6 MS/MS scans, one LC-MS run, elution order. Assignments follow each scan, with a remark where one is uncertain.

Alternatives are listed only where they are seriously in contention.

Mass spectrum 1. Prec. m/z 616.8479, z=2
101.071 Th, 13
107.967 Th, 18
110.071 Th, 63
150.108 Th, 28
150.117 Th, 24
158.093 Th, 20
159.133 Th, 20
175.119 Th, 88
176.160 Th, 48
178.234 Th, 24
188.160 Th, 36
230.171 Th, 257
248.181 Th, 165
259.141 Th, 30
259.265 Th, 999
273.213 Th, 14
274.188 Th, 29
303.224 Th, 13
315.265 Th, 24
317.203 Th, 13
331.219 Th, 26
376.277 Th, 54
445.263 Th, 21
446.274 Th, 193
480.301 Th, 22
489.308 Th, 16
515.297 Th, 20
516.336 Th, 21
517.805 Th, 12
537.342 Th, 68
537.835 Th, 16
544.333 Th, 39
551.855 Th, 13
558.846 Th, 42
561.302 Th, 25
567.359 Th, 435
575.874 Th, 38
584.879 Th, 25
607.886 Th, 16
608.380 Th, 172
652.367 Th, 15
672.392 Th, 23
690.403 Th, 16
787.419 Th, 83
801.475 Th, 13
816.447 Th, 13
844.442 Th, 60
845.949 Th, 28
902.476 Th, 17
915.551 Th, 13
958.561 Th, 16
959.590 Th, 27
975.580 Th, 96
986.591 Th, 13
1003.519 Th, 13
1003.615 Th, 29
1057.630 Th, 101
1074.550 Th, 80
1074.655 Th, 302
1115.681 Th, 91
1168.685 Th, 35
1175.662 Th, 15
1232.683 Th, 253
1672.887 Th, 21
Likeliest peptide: (tmt)-TGGVQN(deam)GITR, 0.85 / other, 0.15
Precursor error: +7.2 ppm
Intensity explained: 26%
From protein: Dihydroxy-acid dehydratase (ilvD, P51785)
Protein positions: 394-403
Species: Bacillus subtilis
Peak identities:
101.071 Th, 13 Q immonium
107.967 Th, 18 ?
110.071 Th, 63 ?
150.108 Th, 28 ?
150.117 Th, 24 ?
158.093 Th, 20 y(1)-NH3
159.133 Th, 20 ?
175.119 Th, 88 y(1)
176.160 Th, 48 ?
178.234 Th, 24 ?
188.160 Th, 36 ?
230.171 Th, 257 cleaved tag
248.181 Th, 165 ?
259.141 Th, 30 y(2)-NH3
259.265 Th, 999 ?
273.213 Th, 14 ?
274.188 Th, 29 ?
303.224 Th, 13 a(1)
315.265 Th, 24 ?
317.203 Th, 13 ?
331.219 Th, 26 b(1)
376.277 Th, 54 ?
445.263 Th, 21 b(3)
446.274 Th, 193 y(4)
480.301 Th, 22 ?
489.308 Th, 16 ?
515.297 Th, 20 ?
516.336 Th, 21 a(4)
517.805 Th, 12 ?
537.342 Th, 68 ?
537.835 Th, 16 ?
544.333 Th, 39 b(4)
551.855 Th, 13 ?
558.846 Th, 42 ?
561.302 Th, 25 y(5)
567.359 Th, 435 ?
575.874 Th, 38 ?
584.879 Th, 25 ?
607.886 Th, 16 ?
608.380 Th, 172 ?
652.367 Th, 15 ?
672.392 Th, 23 b(5)
690.403 Th, 16 ?
787.419 Th, 83 b(6)
801.475 Th, 13 ?
816.447 Th, 13 a(7)
844.442 Th, 60 b(7)
845.949 Th, 28 ?
902.476 Th, 17 y(9)
915.551 Th, 13 ?
958.561 Th, 16 ?
959.590 Th, 27 ?
975.580 Th, 96 ?
986.591 Th, 13 ?
1003.519 Th, 13 ?
1003.615 Th, 29 ?
1057.630 Th, 101 ?
1074.550 Th, 80 ?
1074.655 Th, 302 ?
1115.681 Th, 91 ?
1168.685 Th, 35 ?
1175.662 Th, 15 ?
1232.683 Th, 253 precursor
1672.887 Th, 21 ?

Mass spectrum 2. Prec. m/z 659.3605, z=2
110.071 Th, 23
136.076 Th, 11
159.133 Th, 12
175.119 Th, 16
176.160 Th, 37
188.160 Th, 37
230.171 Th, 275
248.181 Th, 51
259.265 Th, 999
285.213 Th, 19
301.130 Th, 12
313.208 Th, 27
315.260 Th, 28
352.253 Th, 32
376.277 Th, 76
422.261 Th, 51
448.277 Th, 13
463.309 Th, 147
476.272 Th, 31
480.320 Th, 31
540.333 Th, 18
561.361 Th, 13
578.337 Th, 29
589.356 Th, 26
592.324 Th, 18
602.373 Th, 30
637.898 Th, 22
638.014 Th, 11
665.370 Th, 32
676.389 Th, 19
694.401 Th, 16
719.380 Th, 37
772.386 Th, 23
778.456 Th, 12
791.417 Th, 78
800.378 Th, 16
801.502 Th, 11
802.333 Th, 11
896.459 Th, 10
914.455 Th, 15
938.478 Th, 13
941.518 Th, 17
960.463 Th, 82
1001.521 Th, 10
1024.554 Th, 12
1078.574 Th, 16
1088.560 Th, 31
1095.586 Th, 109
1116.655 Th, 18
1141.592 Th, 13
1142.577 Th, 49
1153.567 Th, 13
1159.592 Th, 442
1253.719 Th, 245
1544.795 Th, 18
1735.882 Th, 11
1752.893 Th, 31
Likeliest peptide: (tmt)-M(ox)YLSN(deam)SK(tmt), 0.90
Precursor error: +1.0 ppm
Intensity explained: 22%
From protein: Uncharacterized protein YhbB (yhbB, O31589)
Protein positions: 220-226
Species: Bacillus subtilis
Peak identities:
110.071 Th, 23 ?
136.076 Th, 11 Y immonium
159.133 Th, 12 ?
175.119 Th, 16 ?
176.160 Th, 37 ?
188.160 Th, 37 ?
230.171 Th, 275 cleaved tag
248.181 Th, 51 ?
259.265 Th, 999 ?
285.213 Th, 19 ?
301.130 Th, 12 ?
313.208 Th, 27 ?
315.260 Th, 28 ?
352.253 Th, 32 ?
376.277 Th, 76 y(1)
422.261 Th, 51 ?
448.277 Th, 13 ?
463.309 Th, 147 y(2)
476.272 Th, 31 b(2)-CH4SO
480.320 Th, 31 ?
540.333 Th, 18 ?
561.361 Th, 13 ?
578.337 Th, 29 y(3)
589.356 Th, 26 b(3)-CH4SO
592.324 Th, 18 ?
602.373 Th, 30 ?
637.898 Th, 22 ?
638.014 Th, 11 ?
665.370 Th, 32 y(4)
676.389 Th, 19 b(4)-CH4SO
694.401 Th, 16 ?
719.380 Th, 37 ?
772.386 Th, 23 ?
778.456 Th, 12 y(5)
791.417 Th, 78 b(5)-CH4SO
800.378 Th, 16 ?
801.502 Th, 11 ?
802.333 Th, 11 ?
896.459 Th, 10 ?
914.455 Th, 15 ?
938.478 Th, 13 ?
941.518 Th, 17 y(6)
960.463 Th, 82 ?
1001.521 Th, 10 ?
1024.554 Th, 12 ?
1078.574 Th, 16 ?
1088.560 Th, 31 ?
1095.586 Th, 109 ?
1116.655 Th, 18 ?
1141.592 Th, 13 ?
1142.577 Th, 49 ?
1153.567 Th, 13 ?
1159.592 Th, 442 ?
1253.719 Th, 245 ?
1544.795 Th, 18 ?
1735.882 Th, 11 ?
1752.893 Th, 31 ?

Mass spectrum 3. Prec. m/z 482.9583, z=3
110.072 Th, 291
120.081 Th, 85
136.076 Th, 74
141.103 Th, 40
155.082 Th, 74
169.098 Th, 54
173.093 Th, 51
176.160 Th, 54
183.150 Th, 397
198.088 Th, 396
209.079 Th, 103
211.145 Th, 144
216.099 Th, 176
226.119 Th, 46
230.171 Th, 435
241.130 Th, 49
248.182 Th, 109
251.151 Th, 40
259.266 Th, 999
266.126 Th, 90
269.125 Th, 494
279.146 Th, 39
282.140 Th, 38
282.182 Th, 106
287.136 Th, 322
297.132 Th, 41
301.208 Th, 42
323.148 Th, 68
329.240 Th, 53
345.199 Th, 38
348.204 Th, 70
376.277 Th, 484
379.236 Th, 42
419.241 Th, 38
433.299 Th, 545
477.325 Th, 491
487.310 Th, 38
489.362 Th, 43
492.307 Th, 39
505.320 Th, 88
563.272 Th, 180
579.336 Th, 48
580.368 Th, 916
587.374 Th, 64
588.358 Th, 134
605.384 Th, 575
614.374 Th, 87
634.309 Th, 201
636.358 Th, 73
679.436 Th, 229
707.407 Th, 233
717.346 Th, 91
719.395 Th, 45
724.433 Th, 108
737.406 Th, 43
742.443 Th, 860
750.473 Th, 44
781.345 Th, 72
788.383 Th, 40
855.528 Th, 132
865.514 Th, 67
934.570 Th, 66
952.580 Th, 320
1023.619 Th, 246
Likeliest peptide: unassigned

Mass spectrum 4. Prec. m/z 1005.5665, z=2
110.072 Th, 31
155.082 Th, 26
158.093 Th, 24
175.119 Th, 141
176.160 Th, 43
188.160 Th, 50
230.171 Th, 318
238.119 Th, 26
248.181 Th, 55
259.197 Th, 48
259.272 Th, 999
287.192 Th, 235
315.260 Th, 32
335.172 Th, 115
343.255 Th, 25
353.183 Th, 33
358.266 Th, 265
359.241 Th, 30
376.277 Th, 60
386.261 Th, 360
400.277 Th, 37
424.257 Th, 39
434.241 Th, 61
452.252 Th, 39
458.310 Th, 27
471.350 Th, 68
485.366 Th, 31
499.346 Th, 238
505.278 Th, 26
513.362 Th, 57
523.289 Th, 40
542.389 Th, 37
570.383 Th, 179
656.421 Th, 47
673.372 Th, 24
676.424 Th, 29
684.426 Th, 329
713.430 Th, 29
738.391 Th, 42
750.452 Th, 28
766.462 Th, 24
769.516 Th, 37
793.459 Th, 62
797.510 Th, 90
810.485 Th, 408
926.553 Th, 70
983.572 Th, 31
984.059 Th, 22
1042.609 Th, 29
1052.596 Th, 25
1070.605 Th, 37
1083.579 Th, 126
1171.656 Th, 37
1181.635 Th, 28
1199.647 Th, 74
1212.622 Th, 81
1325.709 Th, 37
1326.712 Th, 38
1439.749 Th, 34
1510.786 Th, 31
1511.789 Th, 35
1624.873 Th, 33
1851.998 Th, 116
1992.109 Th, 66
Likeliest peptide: (tmt)-GVLANIEGSEPGPTVALR selected as M+1, 0.99
Intensity explained: 64%
From protein: Putative amidohydrolase YhaA (yhaA, O07598)
Protein positions: 64-81
Species: Bacillus subtilis
Peak identities:
110.072 Th, 31 ?
155.082 Th, 26 internal PG
158.093 Th, 24 y(1)-NH3
175.119 Th, 141 y(1)
176.160 Th, 43 ?
188.160 Th, 50 ?
230.171 Th, 318 cleaved tag
238.119 Th, 26 ?
248.181 Th, 55 ?
259.197 Th, 48 a(1)
259.272 Th, 999 ?
287.192 Th, 235 b(1)
315.260 Th, 32 ?
335.172 Th, 115 ?
343.255 Th, 25 ?
353.183 Th, 33 internal PGPT
358.266 Th, 265 a(2)
359.241 Th, 30 y(3)
376.277 Th, 60 ?
386.261 Th, 360 b(2)
400.277 Th, 37 ?
424.257 Th, 39 ?
434.241 Th, 61 ?
452.252 Th, 39 internal PGPTV
458.310 Th, 27 y(4)
471.350 Th, 68 a(3)
485.366 Th, 31 ?
499.346 Th, 238 b(3)
505.278 Th, 26 ?
513.362 Th, 57 ?
523.289 Th, 40 internal PGPTVA
542.389 Th, 37 a(4)
570.383 Th, 179 b(4)
656.421 Th, 47 ?
673.372 Th, 24 ?
676.424 Th, 29 ?
684.426 Th, 329 b(5)
713.430 Th, 29 y(7)
738.391 Th, 42 ?
750.452 Th, 28 ?
766.462 Th, 24 ?
769.516 Th, 37 a(6)
793.459 Th, 62 y(8)-NH3
797.510 Th, 90 b(6)
810.485 Th, 408 y(8)
926.553 Th, 70 b(7)
983.572 Th, 31 b(8)
984.059 Th, 22 ?
1042.609 Th, 29 a(9)
1052.596 Th, 25 b(9)-H2O
1070.605 Th, 37 b(9)
1083.579 Th, 126 y(11)
1171.656 Th, 37 a(10)
1181.635 Th, 28 b(10)-H2O
1199.647 Th, 74 b(10)
1212.622 Th, 81 y(12)
1325.709 Th, 37 y(13)
1326.712 Th, 38 y(13)+i
1439.749 Th, 34 y(14)
1510.786 Th, 31 y(15)
1511.789 Th, 35 y(15)+i
1624.873 Th, 33 ?
1851.998 Th, 116 ?
1992.109 Th, 66 ?

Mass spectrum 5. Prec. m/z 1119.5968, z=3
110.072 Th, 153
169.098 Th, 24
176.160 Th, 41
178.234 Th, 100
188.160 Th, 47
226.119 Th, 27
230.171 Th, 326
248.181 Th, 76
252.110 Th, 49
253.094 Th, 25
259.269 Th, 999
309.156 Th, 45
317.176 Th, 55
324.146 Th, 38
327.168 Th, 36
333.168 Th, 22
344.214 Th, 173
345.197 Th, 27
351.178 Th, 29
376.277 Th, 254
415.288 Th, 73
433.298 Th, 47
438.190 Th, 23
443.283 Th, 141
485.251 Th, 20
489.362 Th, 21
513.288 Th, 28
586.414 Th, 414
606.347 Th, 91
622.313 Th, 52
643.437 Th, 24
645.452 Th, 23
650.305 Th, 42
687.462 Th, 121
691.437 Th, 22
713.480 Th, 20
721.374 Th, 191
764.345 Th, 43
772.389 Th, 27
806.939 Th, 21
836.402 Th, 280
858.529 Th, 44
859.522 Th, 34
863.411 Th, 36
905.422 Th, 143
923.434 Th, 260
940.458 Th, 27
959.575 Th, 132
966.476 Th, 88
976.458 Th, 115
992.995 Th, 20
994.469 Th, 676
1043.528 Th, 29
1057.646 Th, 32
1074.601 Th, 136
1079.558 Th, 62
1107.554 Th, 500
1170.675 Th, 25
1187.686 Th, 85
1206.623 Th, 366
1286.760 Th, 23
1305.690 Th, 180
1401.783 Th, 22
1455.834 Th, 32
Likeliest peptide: (tmt)-PGEVC(cam)PAK(tmt)WEEGGETLTPSLDLVGK(tmt), 0.90
Precursor error: -7.6 ppm
Intensity explained: 12%
From protein: Alkyl hydroperoxide reductase C (ahpC, P80239)
Protein positions: 162-186
Species: Bacillus subtilis
Peptide ends: one end was not made by the enzyme
Peak identities:
110.072 Th, 153 ?
169.098 Th, 24 ?
176.160 Th, 41 ?
178.234 Th, 100 ?
188.160 Th, 47 ?
226.119 Th, 27 ?
230.171 Th, 326 cleaved tag
248.181 Th, 76 ?
252.110 Th, 49 ?
253.094 Th, 25 ?
259.269 Th, 999 ?
309.156 Th, 45 ?
317.176 Th, 55 ?
324.146 Th, 38 ?
327.168 Th, 36 ?
333.168 Th, 22 ?
344.214 Th, 173 ?
345.197 Th, 27 ?
351.178 Th, 29 ?
376.277 Th, 254 y(1)
415.288 Th, 73 y(2)-H2O
433.298 Th, 47 y(2)
438.190 Th, 23 ?
443.283 Th, 141 ?
485.251 Th, 20 ?
489.362 Th, 21 ?
513.288 Th, 28 b(3)
586.414 Th, 414 ?
606.347 Th, 91 ?
622.313 Th, 52 ?
643.437 Th, 24 ?
645.452 Th, 23 y(4)
650.305 Th, 42 ?
687.462 Th, 121 ?
691.437 Th, 22 ?
713.480 Th, 20 ?
721.374 Th, 191 ?
764.345 Th, 43 ?
772.389 Th, 27 b(5)
806.939 Th, 21 b(10)^2
836.402 Th, 280 ?
858.529 Th, 44 ?
859.522 Th, 34 ?
863.411 Th, 36 ?
905.422 Th, 143 ?
923.434 Th, 260 ?
940.458 Th, 27 ?
959.575 Th, 132 ?
966.476 Th, 88 ?
976.458 Th, 115 ?
992.995 Th, 20 b(14)^2
994.469 Th, 676 ?
1043.528 Th, 29 b(15)^2
1057.646 Th, 32 y(8)
1074.601 Th, 136 ?
1079.558 Th, 62 ?
1107.554 Th, 500 ?
1170.675 Th, 25 ?
1187.686 Th, 85 ?
1206.623 Th, 366 ?
1286.760 Th, 23 ?
1305.690 Th, 180 ?
1401.783 Th, 22 ?
1455.834 Th, 32 ?

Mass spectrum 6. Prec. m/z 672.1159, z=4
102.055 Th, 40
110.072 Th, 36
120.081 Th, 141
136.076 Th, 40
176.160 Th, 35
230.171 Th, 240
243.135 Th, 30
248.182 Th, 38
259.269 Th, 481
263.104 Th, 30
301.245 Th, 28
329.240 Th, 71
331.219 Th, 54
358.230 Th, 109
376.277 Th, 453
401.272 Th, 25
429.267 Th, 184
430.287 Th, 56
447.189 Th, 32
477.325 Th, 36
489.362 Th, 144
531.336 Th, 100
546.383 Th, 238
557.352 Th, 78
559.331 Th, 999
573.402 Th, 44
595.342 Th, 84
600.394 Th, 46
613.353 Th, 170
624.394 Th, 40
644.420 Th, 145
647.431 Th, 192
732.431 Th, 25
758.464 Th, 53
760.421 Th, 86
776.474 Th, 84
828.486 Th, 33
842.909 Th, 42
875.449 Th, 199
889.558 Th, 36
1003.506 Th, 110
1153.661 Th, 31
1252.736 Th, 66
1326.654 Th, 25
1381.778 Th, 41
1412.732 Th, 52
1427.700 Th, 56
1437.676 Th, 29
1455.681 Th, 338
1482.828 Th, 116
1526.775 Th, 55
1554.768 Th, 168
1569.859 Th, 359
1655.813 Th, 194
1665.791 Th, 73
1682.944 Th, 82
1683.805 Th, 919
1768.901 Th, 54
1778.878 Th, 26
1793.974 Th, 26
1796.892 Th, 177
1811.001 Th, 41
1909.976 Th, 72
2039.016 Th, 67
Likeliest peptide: (tmt)-QAPSFDQLSTEVEILETGIK(tmt) with a sodium ion in place of a proton (+21.982 Da); the site is not settled, 0.90
From protein: ATP synthase subunit beta (atpD, P37809)
Protein positions: 121-140
Species: Bacillus subtilis
Peak identities:
102.055 Th, 40 E immonium
110.072 Th, 36 ?
120.081 Th, 141 F immonium
136.076 Th, 40 ?
176.160 Th, 35 ?
230.171 Th, 240 cleaved tag
243.135 Th, 30 internal EI
248.182 Th, 38 ?
259.269 Th, 481 ?
263.104 Th, 30 internal FD
301.245 Th, 28 ?
329.240 Th, 71 ?
331.219 Th, 54 ?
358.230 Th, 109 b(1)
376.277 Th, 453 y(1)
401.272 Th, 25 a(2)
429.267 Th, 184 b(2)
430.287 Th, 56 ?
447.189 Th, 32 internal PSFD
477.325 Th, 36 ?
489.362 Th, 144 y(2)
531.336 Th, 100 ?
546.383 Th, 238 y(3)
557.352 Th, 78 ?
559.331 Th, 999 ?
573.402 Th, 44 ?
595.342 Th, 84 b(4)-H2O
600.394 Th, 46 ?
613.353 Th, 170 b(4)
624.394 Th, 40 ?
644.420 Th, 145 ?
647.431 Th, 192 y(4)
732.431 Th, 25 a(5)
758.464 Th, 53 y(5)-H2O
760.421 Th, 86 b(5)
776.474 Th, 84 y(5)
828.486 Th, 33 ?
842.909 Th, 42 ?
875.449 Th, 199 b(6)
889.558 Th, 36 y(6)
1003.506 Th, 110 b(7)
1153.661 Th, 31 ?
1252.736 Th, 66 ?
1326.654 Th, 25 ?
1381.778 Th, 41 y(10)
1412.732 Th, 52 ?
1427.700 Th, 56 ?
1437.676 Th, 29 b(11)-H2O
1455.681 Th, 338 ?
1482.828 Th, 116 y(11)
1526.775 Th, 55 a(12)
1554.768 Th, 168 b(12)
1569.859 Th, 359 y(12)
1655.813 Th, 194 a(13)
1665.791 Th, 73 b(13)-H2O
1682.944 Th, 82 y(13)
1683.805 Th, 919 b(13)
1768.901 Th, 54 a(14)
1778.878 Th, 26 b(14)-H2O
1793.974 Th, 26 y(14)-NH3
1796.892 Th, 177 b(14)
1811.001 Th, 41 y(14)
1909.976 Th, 72 b(15)
2039.016 Th, 67 b(16)

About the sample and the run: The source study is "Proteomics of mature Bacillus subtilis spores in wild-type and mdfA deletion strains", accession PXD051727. The sample material stems from Bacillus subtilis PY79. The sample: strain: PY79; material: mature spores; extract: high pH reversed-phase peptide fraction; fraction: 4. Proteins were digested with trypsin. What were the spectra measured on? Orbitrap Fusion.